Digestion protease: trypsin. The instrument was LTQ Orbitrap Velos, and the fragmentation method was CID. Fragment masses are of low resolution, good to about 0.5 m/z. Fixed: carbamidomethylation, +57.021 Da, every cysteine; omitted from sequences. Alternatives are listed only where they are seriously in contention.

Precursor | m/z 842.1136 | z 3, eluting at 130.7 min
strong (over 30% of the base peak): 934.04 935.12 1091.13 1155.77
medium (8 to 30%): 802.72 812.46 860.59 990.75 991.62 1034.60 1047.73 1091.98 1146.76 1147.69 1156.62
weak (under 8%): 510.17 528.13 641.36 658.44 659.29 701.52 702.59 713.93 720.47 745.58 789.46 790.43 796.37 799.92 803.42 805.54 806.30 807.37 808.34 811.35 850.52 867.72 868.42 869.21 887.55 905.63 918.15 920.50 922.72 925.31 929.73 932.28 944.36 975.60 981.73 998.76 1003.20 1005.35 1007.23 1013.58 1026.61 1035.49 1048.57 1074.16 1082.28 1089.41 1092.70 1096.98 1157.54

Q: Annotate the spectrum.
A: 701.52 is y6, 887.55 is y8, 1034.60 is y9, 1147.69 is y10, 860.59 is y15++, 934.04 is y16++, 990.75 is y17++, 1047.73 is y18++, 1091.13 is y19++, 1155.77 is y20++, 920.50 is b8, 1146.76 is y20-H2O++, 641.36 is b6-NH3

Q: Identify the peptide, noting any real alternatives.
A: TLESNLFDDNIDIFADLTVK[Label:13C(6)15N(2)]PK[Label:13C(6)15N(2)]
How sure: 0.99
Alternative assignments: none found

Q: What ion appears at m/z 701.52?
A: At m/z 701.52 the ion is y6, which denotes the last 6 residues (LTVKPK), charge 1+.

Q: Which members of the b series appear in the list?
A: b8.

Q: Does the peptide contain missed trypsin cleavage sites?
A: The peptide contains none.

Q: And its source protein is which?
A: WASH complex subunit 2A (WASHC2A, Q641Q2), residues 1257 to 1278 (other genes whose proteins hold it: 1).